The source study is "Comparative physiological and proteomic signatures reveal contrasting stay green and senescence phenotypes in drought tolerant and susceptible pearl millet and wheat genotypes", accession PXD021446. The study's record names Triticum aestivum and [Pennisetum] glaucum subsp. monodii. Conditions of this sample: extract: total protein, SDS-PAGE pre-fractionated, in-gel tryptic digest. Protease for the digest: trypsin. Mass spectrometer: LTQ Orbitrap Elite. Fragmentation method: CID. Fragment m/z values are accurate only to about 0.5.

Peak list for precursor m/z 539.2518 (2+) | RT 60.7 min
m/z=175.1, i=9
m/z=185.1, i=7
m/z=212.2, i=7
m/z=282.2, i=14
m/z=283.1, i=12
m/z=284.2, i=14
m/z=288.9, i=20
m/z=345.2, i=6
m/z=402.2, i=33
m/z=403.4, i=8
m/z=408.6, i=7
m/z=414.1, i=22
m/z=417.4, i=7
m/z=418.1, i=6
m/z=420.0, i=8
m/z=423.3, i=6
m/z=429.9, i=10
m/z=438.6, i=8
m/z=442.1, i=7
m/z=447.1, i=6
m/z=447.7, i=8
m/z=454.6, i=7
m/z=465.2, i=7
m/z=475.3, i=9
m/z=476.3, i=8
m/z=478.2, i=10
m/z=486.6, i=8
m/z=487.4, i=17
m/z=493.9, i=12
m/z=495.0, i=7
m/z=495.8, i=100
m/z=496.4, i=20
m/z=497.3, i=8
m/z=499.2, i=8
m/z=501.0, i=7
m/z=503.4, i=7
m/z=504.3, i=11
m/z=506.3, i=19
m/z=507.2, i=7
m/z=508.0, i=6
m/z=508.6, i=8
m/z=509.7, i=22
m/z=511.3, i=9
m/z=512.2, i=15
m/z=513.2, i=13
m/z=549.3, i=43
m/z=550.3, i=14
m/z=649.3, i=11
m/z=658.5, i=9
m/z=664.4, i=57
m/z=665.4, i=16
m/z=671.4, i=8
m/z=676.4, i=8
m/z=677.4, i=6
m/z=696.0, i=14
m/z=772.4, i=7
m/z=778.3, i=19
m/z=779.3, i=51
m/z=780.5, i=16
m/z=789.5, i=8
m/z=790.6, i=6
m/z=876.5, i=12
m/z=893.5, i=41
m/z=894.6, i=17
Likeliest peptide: SPNDDFINR
Est. probability: 98%
Modified residues: none; Calculated monoisotopic mass: 1076.4887 Da; Mass error: +0.3 ppm; Backbone bonds with an ion: 8 of 8; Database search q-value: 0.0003; Neutral mass: 1076.489 Da
Peak labels:
m/z=175.1, i=9, ann=y1
m/z=185.1, i=7, ann=b2
m/z=212.2, i=7, ann=none
m/z=282.2, i=14, ann=b3-NH3
m/z=283.1, i=12, ann=none
m/z=284.2, i=14, ann=none
m/z=288.9, i=20, ann=none
m/z=345.2, i=6, ann=none
m/z=402.2, i=33, ann=y3
m/z=403.4, i=8, ann=y3 isotope
m/z=408.6, i=7, ann=none
m/z=414.1, i=22, ann=b4
m/z=417.4, i=7, ann=none
m/z=418.1, i=6, ann=none
m/z=420.0, i=8, ann=none
m/z=423.3, i=6, ann=none
m/z=429.9, i=10, ann=none
m/z=438.6, i=8, ann=none
m/z=442.1, i=7, ann=none
m/z=447.1, i=6, ann=none
m/z=447.7, i=8, ann=none
m/z=454.6, i=7, ann=none
m/z=465.2, i=7, ann=none
m/z=475.3, i=9, ann=none
m/z=476.3, i=8, ann=none
m/z=478.2, i=10, ann=none
m/z=486.6, i=8, ann=none
m/z=487.4, i=17, ann=none
m/z=493.9, i=12, ann=none
m/z=495.0, i=7, ann=none
m/z=495.8, i=100, ann=y8(2+)
m/z=496.4, i=20, ann=none
m/z=497.3, i=8, ann=none
m/z=499.2, i=8, ann=none
m/z=501.0, i=7, ann=none
m/z=503.4, i=7, ann=none
m/z=504.3, i=11, ann=none
m/z=506.3, i=19, ann=none
m/z=507.2, i=7, ann=none
m/z=508.0, i=6, ann=none
m/z=508.6, i=8, ann=none
m/z=509.7, i=22, ann=none
m/z=511.3, i=9, ann=none
m/z=512.2, i=15, ann=b5-NH3
m/z=513.2, i=13, ann=none
m/z=549.3, i=43, ann=y4
m/z=550.3, i=14, ann=y4 isotope
m/z=649.3, i=11, ann=none
m/z=658.5, i=9, ann=none
m/z=664.4, i=57, ann=y5
m/z=665.4, i=16, ann=y5 isotope
m/z=671.4, i=8, ann=none
m/z=676.4, i=8, ann=b6
m/z=677.4, i=6, ann=none
m/z=696.0, i=14, ann=none
m/z=772.4, i=7, ann=b7-NH3
m/z=778.3, i=19, ann=none
m/z=779.3, i=51, ann=y6
m/z=780.5, i=16, ann=y6 isotope
m/z=789.5, i=8, ann=b7
m/z=790.6, i=6, ann=none
m/z=876.5, i=12, ann=none
m/z=893.5, i=41, ann=y7
m/z=894.6, i=17, ann=y7 isotope